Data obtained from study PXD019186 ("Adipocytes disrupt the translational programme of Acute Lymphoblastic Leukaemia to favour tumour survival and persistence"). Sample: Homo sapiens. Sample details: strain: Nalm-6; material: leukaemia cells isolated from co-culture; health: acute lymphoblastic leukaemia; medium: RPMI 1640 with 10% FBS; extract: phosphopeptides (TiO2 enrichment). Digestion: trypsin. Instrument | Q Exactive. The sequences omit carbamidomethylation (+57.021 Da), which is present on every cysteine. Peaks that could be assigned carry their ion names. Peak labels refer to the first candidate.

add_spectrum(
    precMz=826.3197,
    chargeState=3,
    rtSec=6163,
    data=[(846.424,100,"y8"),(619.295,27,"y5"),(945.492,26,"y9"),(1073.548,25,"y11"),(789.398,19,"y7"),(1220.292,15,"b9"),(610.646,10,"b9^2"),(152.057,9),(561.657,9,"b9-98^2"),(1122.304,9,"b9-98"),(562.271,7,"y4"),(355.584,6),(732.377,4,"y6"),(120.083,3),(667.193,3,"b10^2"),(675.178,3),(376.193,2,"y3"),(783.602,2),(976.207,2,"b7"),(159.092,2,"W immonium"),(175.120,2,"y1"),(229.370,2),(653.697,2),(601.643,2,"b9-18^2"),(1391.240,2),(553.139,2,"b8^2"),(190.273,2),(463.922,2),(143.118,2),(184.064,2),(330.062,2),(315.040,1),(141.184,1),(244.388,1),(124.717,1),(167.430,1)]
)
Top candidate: MES[+79.9663]HS[+79.9663]EDEDLAGAVGGLGWNSR - 99%
Intensity explained: 86% | Protein match: Protein HEXIM2 (HEXIM2, Q96MH2) | Protein positions: 49-70 | Residues the ladder does not order: M1-D7, G12-A13, N20-S21